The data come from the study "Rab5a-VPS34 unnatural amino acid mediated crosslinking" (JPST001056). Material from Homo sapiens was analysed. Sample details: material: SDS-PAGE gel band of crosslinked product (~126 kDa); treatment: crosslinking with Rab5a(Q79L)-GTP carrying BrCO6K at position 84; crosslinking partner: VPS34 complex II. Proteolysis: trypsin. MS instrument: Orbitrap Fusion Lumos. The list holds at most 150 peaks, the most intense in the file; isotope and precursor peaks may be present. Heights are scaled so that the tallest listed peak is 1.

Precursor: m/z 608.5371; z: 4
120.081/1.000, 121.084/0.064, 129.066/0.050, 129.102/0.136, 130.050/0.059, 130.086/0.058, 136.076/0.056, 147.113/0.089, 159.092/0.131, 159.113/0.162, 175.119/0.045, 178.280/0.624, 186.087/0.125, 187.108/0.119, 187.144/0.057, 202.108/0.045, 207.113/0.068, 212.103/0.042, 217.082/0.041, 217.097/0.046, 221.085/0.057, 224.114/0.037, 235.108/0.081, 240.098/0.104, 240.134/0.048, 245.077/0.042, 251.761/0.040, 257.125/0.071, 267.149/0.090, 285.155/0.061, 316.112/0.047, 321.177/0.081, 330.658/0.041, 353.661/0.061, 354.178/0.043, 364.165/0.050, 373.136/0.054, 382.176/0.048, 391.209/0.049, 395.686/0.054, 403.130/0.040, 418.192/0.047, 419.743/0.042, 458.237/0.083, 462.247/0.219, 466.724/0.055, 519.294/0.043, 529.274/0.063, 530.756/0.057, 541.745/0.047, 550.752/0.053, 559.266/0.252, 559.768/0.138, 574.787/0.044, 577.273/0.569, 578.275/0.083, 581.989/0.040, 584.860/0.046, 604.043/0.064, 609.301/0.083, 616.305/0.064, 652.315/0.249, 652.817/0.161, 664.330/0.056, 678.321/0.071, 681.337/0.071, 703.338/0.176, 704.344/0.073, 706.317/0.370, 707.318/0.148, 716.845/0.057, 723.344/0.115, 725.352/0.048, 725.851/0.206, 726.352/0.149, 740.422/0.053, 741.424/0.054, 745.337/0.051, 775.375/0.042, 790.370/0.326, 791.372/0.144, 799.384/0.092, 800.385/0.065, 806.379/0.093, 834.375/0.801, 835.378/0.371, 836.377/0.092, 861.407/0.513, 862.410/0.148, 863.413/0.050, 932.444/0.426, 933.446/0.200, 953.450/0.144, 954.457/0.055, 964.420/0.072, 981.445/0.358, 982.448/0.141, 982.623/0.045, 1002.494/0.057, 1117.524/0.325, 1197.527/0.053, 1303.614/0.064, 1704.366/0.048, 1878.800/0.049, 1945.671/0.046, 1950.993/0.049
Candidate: RFSADEQFFSVGQAASSSAHSSK [near certain]
PTMs: none | Elemental formula: C104H155N31O37 | Calculated mass: 2430.1200 Da | Precursor mass error: -0.3 ppm | Share of listed intensity explained: 78% | Source protein: Phosphorylase b kinase regulatory subunit alpha, liver isoform (PHKA2, P46019) | Protein positions: 1013-1035 | Species: Homo sapiens | Measured neutral mass: 2430.119 Da
Peak identities: 120.08 (imm(F)); 121.08 (imm(F) 13C); 129.10 (y1-H2O); 130.09 (y1-NH3); 147.11 (y1); 159.11 (internal SV-CO); 186.09 (internal GQ); 187.11 (internal SV); 207.11 (internal FS-CO); 217.08 (internal DE-CO); 217.10 (internal FS-H2O); 235.11 (internal FS); 245.08 (internal DE); 257.13 (internal GQA); 285.16 (internal VGQ); 316.11 (internal ADE); 321.18 (y3); 353.66 (b6^2); 364.17 (internal FFS-H2O); 373.14 (internal DEQ); 382.18 (internal FFS); 391.21 (b3); 395.69 (y8^2); 458.24 (y4); 462.25 (b4); 466.72 (y10^2); 529.27 (y5); 530.76 (y11^2); 550.75 (y12-NH3^2); 559.27 (y12^2); 559.77 (y12^2 13C); 577.27 (b5); 578.28 (b5 13C); 616.31 (y6); 652.32 (y14^2); 652.82 (y14^2 13C); 678.32 (a6); 703.34 (y7); 704.34 (y7 13C); 706.32 (b6); 707.32 (b6 13C); 716.85 (y15-H2O^2); 725.85 (y15^2); 726.35 (y15^2 13C); 790.37 (y8); 791.37 (y8 13C); 799.38 (y16^2); 806.38 (a7); 834.38 (b7); 835.38 (b7 13C); 836.38 (b7 13C2); 861.41 (y9); 862.41 (y9 13C); 863.41 (y9 13C2); 932.44 (y10); 933.45 (y10 13C); 953.45 (a8); 954.46 (a8 13C); 964.42 (b8-NH3); 981.45 (b8); 982.45 (b8 13C); 1117.52 (y12); 1197.53 (b10-H2O); 1303.61 (y14)